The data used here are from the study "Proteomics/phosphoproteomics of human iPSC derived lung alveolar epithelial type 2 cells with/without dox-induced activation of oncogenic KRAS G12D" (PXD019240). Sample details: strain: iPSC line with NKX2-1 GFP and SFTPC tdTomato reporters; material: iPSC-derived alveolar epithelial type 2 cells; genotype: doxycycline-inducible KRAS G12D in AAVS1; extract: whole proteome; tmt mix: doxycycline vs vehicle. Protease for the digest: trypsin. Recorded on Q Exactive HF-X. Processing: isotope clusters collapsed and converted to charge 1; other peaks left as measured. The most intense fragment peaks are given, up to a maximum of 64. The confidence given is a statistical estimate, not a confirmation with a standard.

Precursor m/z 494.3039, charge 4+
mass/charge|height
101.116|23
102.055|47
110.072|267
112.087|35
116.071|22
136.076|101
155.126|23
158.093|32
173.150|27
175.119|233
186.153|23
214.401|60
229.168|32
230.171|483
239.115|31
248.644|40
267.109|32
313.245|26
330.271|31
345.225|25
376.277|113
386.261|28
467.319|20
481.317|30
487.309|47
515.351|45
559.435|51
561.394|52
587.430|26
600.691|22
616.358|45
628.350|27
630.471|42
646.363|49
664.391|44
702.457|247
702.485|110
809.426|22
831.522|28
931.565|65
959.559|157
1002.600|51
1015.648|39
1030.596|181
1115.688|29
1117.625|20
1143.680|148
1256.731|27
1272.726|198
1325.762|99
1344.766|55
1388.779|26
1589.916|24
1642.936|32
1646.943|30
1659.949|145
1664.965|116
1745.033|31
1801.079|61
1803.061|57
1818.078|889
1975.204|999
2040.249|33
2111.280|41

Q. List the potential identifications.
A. (+229.16)-K(+229.16)DQEALEAVK(+229.16)R
Confidence in the match: almost certain

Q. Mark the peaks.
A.
| m/z | ion |
|---|---|
| 102.055 | imm E |
| 112.087 | imm R-NH3 |
| 158.093 | y1-NH3 |
| 175.119 | y1 |
| 230.171 | tag ion |
| 515.351 | y2-NH3 |
| 559.435 | a1 |
| 587.430 | b1 |
| 628.350 | b7-NH3^2+ |
| 702.457 | b2 |
| 702.485 | y4 |
| 831.522 | y5 |
| 931.565 | a4 |
| 959.559 | b4 |
| 1002.600 | a5 |
| 1015.648 | y7 |
| 1030.596 | b5 |
| 1115.688 | a6 |
| 1143.680 | b6 |
| 1272.726 | b7 |

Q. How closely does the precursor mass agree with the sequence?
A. Since the calculated m/z is 494.3042, the error works out to -0.7 ppm.

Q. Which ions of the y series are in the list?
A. y1, y4, y5 and y7.